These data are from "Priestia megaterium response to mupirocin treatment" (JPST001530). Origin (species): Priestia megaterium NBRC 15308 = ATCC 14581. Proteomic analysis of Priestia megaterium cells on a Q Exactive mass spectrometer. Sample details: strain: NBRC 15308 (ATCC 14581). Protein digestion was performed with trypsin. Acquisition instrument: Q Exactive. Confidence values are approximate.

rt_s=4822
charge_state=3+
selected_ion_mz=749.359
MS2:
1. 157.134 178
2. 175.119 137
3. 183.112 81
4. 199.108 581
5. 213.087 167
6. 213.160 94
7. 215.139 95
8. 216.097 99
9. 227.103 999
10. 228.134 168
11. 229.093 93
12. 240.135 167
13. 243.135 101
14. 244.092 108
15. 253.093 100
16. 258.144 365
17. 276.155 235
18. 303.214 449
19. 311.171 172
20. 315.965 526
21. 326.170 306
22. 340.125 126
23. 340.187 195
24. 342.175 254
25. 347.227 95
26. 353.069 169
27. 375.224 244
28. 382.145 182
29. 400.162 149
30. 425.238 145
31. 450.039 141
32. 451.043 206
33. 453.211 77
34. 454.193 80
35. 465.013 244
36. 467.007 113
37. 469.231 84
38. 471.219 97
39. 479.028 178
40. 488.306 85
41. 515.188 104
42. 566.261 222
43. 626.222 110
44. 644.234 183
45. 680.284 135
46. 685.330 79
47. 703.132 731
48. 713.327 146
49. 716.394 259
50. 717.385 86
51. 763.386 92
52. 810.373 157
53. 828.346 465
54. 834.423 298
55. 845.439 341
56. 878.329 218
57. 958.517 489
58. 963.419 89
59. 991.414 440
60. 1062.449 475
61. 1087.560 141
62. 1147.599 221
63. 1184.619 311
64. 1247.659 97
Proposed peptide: AIEDHFDYAPELENNLVEK
Confidence in the match: very high
Runners-up: n/a
Mods: none | Chemical formula: C100H148N24O35 | Calculated monoisotopic mass: 2245.0539 Da | Explained intensity: 39% | Backbone bonds with an ion: 12 of 18 | Order not shown by the fragments: A1-H5, E18-K19
Assigned peaks:
y8	958.52
b9	1062.45
b7	828.35
b8	991.41
y2-H2O	258.14
y7	845.44
y10	1184.62
y6	716.39
internal NNL	342.18
y3	375.22
y2	276.16
b5	566.26
internal PEL	340.19
a2	157.13
internal DHF	400.16
b6	713.33
y9	1087.56
internal DHFD	515.19
internal LENN	471.22
a8	963.42
y4	488.31
internal PELE	469.23
a6	685.33